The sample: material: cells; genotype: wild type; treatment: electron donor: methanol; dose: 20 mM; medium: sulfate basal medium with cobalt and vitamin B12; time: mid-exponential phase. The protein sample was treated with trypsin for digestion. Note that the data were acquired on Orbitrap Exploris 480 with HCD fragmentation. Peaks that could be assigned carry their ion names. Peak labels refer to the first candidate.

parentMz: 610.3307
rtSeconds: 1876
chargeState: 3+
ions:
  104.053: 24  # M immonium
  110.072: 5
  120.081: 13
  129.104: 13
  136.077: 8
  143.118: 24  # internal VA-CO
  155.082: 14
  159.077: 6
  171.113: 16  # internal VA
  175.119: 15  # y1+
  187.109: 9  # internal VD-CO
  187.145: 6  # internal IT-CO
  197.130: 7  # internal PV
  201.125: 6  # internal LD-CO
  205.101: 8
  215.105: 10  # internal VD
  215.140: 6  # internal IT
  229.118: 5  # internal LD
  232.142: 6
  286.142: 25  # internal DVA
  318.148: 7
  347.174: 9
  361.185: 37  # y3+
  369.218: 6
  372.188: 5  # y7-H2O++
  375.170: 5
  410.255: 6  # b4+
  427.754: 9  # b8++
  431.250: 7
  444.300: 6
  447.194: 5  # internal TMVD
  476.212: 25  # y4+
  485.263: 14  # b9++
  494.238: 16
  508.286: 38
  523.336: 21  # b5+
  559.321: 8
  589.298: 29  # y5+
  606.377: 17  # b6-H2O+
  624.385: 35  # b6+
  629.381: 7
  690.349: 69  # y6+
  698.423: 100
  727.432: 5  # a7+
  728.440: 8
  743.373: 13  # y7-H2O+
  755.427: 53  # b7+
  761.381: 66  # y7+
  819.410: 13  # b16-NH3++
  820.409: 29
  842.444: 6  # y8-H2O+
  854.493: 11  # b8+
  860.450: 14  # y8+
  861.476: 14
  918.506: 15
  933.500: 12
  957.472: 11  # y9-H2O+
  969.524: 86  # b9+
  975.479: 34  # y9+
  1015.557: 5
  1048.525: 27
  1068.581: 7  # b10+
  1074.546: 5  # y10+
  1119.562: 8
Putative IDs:
- GRPVITMVDVATLDGER, probability 99%
Mods: none
Molecular formula: C77H133N23O26S
Share of listed intensity explained: 65%
Bond coverage: 12 of 16
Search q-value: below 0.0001
Source protein: Uncharacterized protein (C3Y92_04685, A0A4P6HJ28)
Position in protein: 56-72